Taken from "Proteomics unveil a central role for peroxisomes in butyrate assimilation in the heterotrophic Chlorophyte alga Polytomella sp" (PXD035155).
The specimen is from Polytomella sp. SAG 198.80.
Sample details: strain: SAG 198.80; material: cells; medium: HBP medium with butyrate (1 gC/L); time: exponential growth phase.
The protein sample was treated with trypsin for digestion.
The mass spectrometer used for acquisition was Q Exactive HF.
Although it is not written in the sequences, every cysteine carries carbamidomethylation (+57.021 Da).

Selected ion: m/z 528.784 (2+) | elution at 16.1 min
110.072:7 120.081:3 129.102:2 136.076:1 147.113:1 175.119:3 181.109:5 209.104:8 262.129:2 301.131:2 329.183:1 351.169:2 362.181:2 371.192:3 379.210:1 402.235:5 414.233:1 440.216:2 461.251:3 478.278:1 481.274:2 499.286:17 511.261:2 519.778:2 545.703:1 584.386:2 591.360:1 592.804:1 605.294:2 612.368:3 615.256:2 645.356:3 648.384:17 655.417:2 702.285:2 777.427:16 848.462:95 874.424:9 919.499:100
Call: HAAEGLVGFR (prob. 99%)
Calculated monoisotopic mass: 1055.5512 Da | Share of listed intensity explained: 81% | Cleavages seen: 8 of 9 | Source protein: Elongation factor Ts, mitochondrial (EFTS, A0A7S0UP34) | Precursor neutral mass: 1055.553 Da | Order not shown by the fragments: G8-F9
Marked peaks:
  110.07 H immonium
  120.08 F immonium
  175.12 y1
  181.11 a2
  209.10 b2
  262.13 b3-H2O
  362.18 y3-NH3
  371.19 internal AEGL
  379.21 y3
  461.25 y4-NH3
  478.28 y4
  519.78 precursor-H2O^2
  591.36 y5
  648.38 y6
  777.43 y7
  848.46 y8
  919.50 y9